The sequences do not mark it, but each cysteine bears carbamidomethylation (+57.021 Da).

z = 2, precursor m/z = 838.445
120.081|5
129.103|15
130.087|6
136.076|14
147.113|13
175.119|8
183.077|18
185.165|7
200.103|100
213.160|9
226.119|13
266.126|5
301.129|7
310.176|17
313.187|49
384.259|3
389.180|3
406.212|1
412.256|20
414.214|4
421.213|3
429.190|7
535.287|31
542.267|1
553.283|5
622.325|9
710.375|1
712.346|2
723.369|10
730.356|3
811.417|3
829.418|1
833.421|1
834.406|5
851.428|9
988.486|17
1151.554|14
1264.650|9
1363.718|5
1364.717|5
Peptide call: AQIVIYHQTSPQYK, confident, 99%
Mods: none
Explained intensity: 89%
Order not shown by the fragments: A1-Q2, P11-Q12
Fragment matches:
m/z 147.113: y1
m/z 310.176: y2
m/z 535.287: y4
m/z 622.325: y5
m/z 723.369: y6
m/z 851.428: y7
m/z 988.486: y8
m/z 1151.554: y9
m/z 200.103: b2
m/z 313.187: b3
m/z 412.256: b4
m/z 129.103: y1-H2O
m/z 130.087: y1-NH3
m/z 421.213: y3-NH3
m/z 833.421: y7-H2O
m/z 834.406: y7-NH3
m/z 183.077: b2-NH3
m/z 384.259: a4
m/z 185.165: internal-IV-CO
m/z 213.160: internal-IV
m/z 226.119: internal-PQ
m/z 266.126: internal-HQ
m/z 301.129: internal-YH
m/z 389.180: internal-PQY
m/z 414.214: internal-IYH
m/z 429.190: internal-YHQ
m/z 136.076: Imm-Y

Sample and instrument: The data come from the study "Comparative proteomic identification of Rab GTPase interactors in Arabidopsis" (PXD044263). The specimen is from Arabidopsis thaliana. Sample conditions: strain: Col-0; material: roots; treatment: naphthyl acetic acid; dose: 5 µM; time: 3 days after treatment (17 days growth); medium: 0.3x Murashige and Skoog, 1% sucrose, liquid; extract: anti-GFP co-immunoprecipitation of crosslinked microsomes. Protease for the digest: trypsin. Acquired on Q Exactive.